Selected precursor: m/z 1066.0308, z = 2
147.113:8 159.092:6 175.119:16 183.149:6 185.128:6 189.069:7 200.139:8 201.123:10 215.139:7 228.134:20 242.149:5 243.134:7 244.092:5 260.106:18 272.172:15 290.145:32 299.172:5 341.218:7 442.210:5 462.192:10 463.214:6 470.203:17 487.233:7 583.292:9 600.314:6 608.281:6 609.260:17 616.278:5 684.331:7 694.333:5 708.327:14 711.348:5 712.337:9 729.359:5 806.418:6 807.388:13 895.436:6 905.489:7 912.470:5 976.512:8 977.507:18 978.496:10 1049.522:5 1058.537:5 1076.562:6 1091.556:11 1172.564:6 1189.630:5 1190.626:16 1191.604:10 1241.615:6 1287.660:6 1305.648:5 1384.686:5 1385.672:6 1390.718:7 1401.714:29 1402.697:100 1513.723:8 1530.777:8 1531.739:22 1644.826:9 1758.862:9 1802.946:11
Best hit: GMALNLEPDNVGIVVFGN[+0.9840]DR
Estimated confidence: near certain
Modifications: deamidation on N18
Elemental formula: C92H147N25O31S
Precursor mass error: +2.6 ppm
Matched intensity: 65%
Bond coverage: 16 of 19
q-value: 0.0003
From protein: ATP synthase subunit alpha (100118763, A0A7M6UW39)
Residues: 97-116
Species: Nasonia vitripennis
Residues the ladder does not order: G1-M2, G12-I13, G17-N18
Peak annotations: 1402.697 [y13] | 290.145 [y2] | 1531.739 [y14] | 228.134 [internal-LN] | 260.106 [b3] | 977.507 [y9] | 609.260 [y5] | 470.203 [b5-NH3] | 175.119 [y1] | 1190.626 [y11] | 708.327 [y6] | 807.388 [y7] | 462.192 [y4] | 1644.826 [y15] | 583.292 [b6-NH3] | 712.337 [b7-NH3] | 1758.862 [y16] | 1513.723 [y14-H2O] | 200.139 [internal-LN-CO] | 215.139 [internal-LE-CO] | 243.134 [internal-LE] | 341.218 [internal-LNL] | 487.233 [b5] | 189.069 [b2] | 600.314 [b6] | 1385.672 [y13-NH3] | 185.128 [internal-AL] | 1076.562 [y10] | 299.172 [internal-ALN] | 711.348 [b7-H2O] | 729.359 [b7] | 1384.686 [y13-H2O] | 1305.648 [y12]

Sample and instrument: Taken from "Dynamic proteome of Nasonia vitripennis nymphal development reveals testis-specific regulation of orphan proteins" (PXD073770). Species sampled: Nasonia vitripennis. Enzyme used for proteolysis: trypsin. Instrument used: Q Exactive HF.